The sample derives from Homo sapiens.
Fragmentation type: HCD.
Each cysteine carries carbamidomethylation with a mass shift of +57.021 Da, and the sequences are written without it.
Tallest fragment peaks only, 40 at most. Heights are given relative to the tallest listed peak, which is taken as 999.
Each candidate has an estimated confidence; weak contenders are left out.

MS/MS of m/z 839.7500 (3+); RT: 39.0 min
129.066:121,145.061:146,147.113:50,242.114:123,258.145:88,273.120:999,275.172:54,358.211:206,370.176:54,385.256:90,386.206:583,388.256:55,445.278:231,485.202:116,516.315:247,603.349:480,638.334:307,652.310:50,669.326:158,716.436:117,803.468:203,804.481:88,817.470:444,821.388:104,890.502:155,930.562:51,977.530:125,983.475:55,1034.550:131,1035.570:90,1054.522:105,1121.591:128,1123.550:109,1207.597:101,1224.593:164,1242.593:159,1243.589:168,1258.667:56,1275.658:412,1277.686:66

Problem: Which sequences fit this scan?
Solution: SGQLPGTNDLASTPGSGSSSISAGLQK, probability 0.90

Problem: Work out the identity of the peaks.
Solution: b3+ = 273.12; b4+ = 386.21; y6+ = 603.35; y14+ = 1275.66; y14++ = 638.33; y5+ = 516.32; y4+ = 445.28; a4+ = 358.21; y8+ = 803.47; b13+ 13C = 1243.59; b13-H2O+ = 1224.59; b13+ = 1242.59; y9+ = 890.50; b2+ = 145.06; y11+ = 1034.55; y12+ = 1121.59; y10+ = 977.53; internal PGS = 242.11; internal AG = 129.07; y7+ = 716.44; internal PGTND = 485.20; b12-H2O+ = 1123.55; b11+ = 1054.52; y2-NH3+ = 258.15; y3+ = 388.26; b10+ = 983.48; y2+ = 275.17; internal PGTN = 370.18; y1+ = 147.11

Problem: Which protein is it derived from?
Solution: Disabled homolog 2-interacting protein (DAB2IP, Q5VWQ8), residues 658 to 684.

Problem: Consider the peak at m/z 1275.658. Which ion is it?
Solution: The m/z 1275.658 peak is y14+, meaning the last 14 residues (PGSGSSSISAGLQK), charge 1+.